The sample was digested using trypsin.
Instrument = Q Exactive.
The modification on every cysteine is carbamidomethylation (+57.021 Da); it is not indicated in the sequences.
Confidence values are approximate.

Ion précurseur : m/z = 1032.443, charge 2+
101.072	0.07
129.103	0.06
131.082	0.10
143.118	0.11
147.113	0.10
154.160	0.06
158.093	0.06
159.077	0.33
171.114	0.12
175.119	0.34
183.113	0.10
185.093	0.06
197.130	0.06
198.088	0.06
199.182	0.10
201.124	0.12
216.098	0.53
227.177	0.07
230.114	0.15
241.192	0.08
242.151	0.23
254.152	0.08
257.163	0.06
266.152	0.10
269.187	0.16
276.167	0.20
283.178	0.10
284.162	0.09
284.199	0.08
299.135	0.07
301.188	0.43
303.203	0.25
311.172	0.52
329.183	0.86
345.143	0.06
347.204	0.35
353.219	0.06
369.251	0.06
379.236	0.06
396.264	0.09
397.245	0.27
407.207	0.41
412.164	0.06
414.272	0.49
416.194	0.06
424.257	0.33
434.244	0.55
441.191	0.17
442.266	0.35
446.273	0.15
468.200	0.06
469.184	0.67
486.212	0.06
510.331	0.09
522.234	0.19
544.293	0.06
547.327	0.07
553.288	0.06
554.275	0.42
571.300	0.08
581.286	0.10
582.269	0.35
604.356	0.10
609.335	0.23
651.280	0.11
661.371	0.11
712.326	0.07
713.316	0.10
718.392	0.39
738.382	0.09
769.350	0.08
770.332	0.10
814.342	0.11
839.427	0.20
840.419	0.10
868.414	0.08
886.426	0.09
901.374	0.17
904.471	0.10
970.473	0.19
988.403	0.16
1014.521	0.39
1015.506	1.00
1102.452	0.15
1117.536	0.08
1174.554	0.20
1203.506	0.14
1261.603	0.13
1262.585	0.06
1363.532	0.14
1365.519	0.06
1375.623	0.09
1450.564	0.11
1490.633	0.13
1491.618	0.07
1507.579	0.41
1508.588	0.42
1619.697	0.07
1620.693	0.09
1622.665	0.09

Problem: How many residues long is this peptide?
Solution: Its length is 19 residues.

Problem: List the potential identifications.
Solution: SAASQEDNSGFMTEYVATR - 90%

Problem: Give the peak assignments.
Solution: 101.07 -> immonium Q, 131.08 -> a2, 158.09 -> y1-NH3, 159.08 -> b2, 175.12 -> y1, 230.11 -> b3, 276.17 -> y2, 299.14 -> b4-H2O, 347.20 -> y3, 446.27 -> y4, 609.34 -> y5, 738.38 -> y6, 839.43 -> y7, 970.47 -> y8, 1117.54 -> y9, 1174.55 -> y10, 1261.60 -> y11, 1375.62 -> y12, 1619.70 -> y14, 1620.69 -> y14 M+1